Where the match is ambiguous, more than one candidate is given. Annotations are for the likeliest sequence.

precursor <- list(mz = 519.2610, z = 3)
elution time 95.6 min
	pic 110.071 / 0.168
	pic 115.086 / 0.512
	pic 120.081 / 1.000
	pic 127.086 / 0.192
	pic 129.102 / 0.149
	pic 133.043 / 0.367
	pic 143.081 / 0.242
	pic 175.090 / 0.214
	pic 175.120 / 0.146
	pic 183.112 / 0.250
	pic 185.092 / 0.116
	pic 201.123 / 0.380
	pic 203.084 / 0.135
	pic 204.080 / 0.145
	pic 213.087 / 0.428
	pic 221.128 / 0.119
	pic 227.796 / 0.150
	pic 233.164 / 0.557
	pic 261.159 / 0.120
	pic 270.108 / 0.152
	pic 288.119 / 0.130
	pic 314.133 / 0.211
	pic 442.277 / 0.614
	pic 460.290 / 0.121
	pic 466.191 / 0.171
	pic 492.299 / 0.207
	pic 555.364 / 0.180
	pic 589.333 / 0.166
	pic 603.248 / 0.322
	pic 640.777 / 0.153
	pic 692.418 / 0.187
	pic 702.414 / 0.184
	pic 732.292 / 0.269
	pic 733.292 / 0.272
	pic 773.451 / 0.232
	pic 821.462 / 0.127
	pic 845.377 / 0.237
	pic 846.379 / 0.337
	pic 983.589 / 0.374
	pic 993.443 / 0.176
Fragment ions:
mz,ion
175.120,y(1)
442.277,y(4)
555.364,y(5)
692.418,y(6)
821.462,y(7)
201.123,a(2)
110.071,Imm-H
120.081,Imm-F
133.043,Imm-C(cam)
First choice: EVC[+57.0215]AGAFEHLPGLR [good]
Mods: carbamidomethylation on C3; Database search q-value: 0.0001; Protein's organism: Mus musculus; Observed mass: 1554.761 Da; Order taken from the database: E1-F7, P11-L13
Another precursor seems to contribute: LFPDTPLALEANKK [z=3] - b(2) 261.159, y(4) 460.290, y(5) 589.333, y(6) 702.414, y(7) 773.451, y(9) 983.589

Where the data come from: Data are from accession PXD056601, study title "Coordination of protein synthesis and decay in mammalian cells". Sample species: Mus musculus. Proteolysis: trypsin. How were the spectra acquired? On Orbitrap Exploris 480, using HCD.